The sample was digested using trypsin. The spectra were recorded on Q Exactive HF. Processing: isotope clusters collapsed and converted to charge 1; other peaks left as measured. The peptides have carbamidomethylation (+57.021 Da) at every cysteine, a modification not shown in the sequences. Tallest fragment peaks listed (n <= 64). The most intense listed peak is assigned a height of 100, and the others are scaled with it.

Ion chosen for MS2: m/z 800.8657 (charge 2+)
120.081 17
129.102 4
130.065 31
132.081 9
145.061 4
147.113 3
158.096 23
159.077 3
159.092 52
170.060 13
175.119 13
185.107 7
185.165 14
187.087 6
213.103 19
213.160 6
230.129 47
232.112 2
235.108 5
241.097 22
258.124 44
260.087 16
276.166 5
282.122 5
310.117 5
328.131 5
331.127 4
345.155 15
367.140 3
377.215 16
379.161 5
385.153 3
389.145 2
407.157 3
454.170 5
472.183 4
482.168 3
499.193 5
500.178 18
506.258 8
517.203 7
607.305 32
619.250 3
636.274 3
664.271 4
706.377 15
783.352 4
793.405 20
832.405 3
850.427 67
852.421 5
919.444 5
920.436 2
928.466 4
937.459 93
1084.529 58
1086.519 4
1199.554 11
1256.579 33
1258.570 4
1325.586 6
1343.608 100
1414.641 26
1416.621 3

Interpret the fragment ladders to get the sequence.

Charge 2+ and m/z 800.8657 put the neutral mass of the precursor at 1599.717 Da.

Series: y; read from: C-terminus; start: water plus a proton (19.018):
y1 175.119: +156.101 = R
y2 276.166: +101.047 = T
y3 377.215: +101.049 = T
y4 506.258: +129.043 = E
y5 607.305: +101.047 = T
y6 706.377: +99.072 = V
y7 793.405: +87.028 = S
y8 850.427: +57.022 = G
y9 937.459: +87.032 = S
y10 1084.529: +147.070 = F
y11 1199.554: +115.025 = D
y12 1256.579: +57.025 = G
y13 1343.608: +87.029 = S
y14 1414.641: +71.033 = A
Delta (MH+ - last y): 186.08 = W

The b series is read from the N-terminus and starts from a proton (1.007):
b2 258.124: +257.117 = a gap that may be A + W, or E + Q (this step gives no order)
b3 345.155: +87.031 = S
b5 517.203: +172.048 = a gap that may be D + G (this step gives no order)
b6 664.271: +147.068 = F

The matched peptide reads WASGDFSGSVTETTR and has a calculated mass of 1599.717 Da.

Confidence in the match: high
Annotation: 1343.608 [y(13)+], 937.459 [y(9)+], 850.427 [y(8)+], 1084.529 [y(10)+], 159.092 [W immonium], 230.129 [a(2)+], 258.124 [b(2)+], 1256.579 [y(12)+], 607.305 [y(5)+], 1414.641 [y(14)+], 793.405 [y(7)+], 120.081 [F immonium], 377.215 [y(3)+], 260.087 [int. SGD], 706.377 [y(6)+], 345.155 [b(3)+], 175.119 [y(1)+], 1199.554 [y(11)+], 506.258 [y(4)+], 517.203 [b(5)+], 276.166 [y(2)+], 499.193 [b(5)-H2O+], 379.161 [int. FSGS], 919.444 [y(9)-H2O+], 235.108 [int. FS], 145.061 [int. SG], 331.127 [int. ASGD], 664.271 [b(6)+], 159.077 [int. AS], 636.274 [a(6)+], 407.157 [int. SGDF], 920.436 [y(9)-NH3+]